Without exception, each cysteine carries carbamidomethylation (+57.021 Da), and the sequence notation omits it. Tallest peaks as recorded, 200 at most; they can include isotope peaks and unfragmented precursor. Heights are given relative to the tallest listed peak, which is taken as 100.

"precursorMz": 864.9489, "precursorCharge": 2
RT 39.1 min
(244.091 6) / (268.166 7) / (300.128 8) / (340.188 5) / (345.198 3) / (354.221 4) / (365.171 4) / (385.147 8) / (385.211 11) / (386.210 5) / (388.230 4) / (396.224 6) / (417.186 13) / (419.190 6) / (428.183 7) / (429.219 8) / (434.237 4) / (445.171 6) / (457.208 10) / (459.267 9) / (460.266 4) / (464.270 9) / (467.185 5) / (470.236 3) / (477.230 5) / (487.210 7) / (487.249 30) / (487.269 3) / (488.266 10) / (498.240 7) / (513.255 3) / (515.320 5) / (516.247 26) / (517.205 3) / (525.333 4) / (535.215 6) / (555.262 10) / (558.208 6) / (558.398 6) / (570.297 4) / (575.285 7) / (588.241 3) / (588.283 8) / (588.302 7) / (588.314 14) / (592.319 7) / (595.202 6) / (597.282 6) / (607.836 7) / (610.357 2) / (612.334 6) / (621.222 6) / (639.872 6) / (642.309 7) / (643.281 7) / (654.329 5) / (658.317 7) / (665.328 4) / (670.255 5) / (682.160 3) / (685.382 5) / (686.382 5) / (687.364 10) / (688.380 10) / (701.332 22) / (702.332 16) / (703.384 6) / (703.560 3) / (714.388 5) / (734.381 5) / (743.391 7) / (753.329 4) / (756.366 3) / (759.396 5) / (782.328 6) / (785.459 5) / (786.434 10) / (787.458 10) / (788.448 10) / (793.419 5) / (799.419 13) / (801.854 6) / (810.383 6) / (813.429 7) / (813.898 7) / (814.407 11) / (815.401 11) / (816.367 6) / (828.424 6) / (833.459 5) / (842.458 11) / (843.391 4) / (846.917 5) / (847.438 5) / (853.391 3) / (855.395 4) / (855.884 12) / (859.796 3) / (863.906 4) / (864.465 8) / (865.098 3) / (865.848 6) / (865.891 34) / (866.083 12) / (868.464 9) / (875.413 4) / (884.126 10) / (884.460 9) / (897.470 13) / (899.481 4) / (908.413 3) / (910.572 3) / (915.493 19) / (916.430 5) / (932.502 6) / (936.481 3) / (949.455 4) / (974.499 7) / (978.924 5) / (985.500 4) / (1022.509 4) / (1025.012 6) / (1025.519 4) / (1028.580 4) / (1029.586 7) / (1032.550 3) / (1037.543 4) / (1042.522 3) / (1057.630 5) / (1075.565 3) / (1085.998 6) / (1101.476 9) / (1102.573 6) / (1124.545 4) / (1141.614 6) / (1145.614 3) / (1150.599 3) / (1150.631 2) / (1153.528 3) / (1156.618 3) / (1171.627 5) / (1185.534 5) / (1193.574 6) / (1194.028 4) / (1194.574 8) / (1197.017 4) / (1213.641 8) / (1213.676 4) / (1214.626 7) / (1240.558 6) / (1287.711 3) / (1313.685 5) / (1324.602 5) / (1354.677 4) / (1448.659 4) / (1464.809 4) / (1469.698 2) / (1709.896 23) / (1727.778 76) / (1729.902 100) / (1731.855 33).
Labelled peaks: y_3 +NVR at 388.23; y_4 +A at 459.27; y_5 +Q(deam) at 588.31; y_7 +VV at 786.43; y_8 +E at 915.49; y_9 +I at 1028.58; y_10 +Q at 1156.62; y_11 +G at 1213.64; y_13(2+) +DV at 714.39; y_15(2+) +LG at 799.42; b_4 at 417.19; b_5 +V at 516.25; b_7 +GQ at 701.33; b_8 +I at 814.41; b_10 +EV at 1042.52; b_11 +V at 1141.61; y_8-H2O at 897.47; y_10-NH3(2+) at 570.30; y_14-NH3(2+) at 734.38; b_5-H2O at 498.24; b_6-H2O at 555.26; b_11-NH3 at 1124.55; y_4 13C at 460.27; b_7 13C at 702.33
Rank 1: MLGDVGQIEVVQ(deam)ANVR (95%)
PTMs: deamidation on Q12
Theoretical neutral mass: 1727.8876 Da
Precursor mass error: -2.5 ppm
Intensity explained: 18%
Bond coverage: 12 of 15
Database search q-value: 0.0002
Protein: NADH-ubiquinone oxidoreductase subunit (CCNA_03718, A0A0H3CCA7)
Species: Caulobacter vibrioides
Stretches of unproven order: L2-G3, N14-R16

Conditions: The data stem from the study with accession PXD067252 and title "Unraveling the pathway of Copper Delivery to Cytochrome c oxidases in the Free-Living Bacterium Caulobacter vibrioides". Origin (species): Caulobacter vibrioides NA1000. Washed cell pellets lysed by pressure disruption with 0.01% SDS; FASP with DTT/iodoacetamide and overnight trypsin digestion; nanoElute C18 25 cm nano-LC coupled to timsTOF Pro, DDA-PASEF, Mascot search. The sample: strain: NA1000; material: whole cells. For digestion, trypsin was used. Tandem mass spectra were obtained on timsTOF Pro.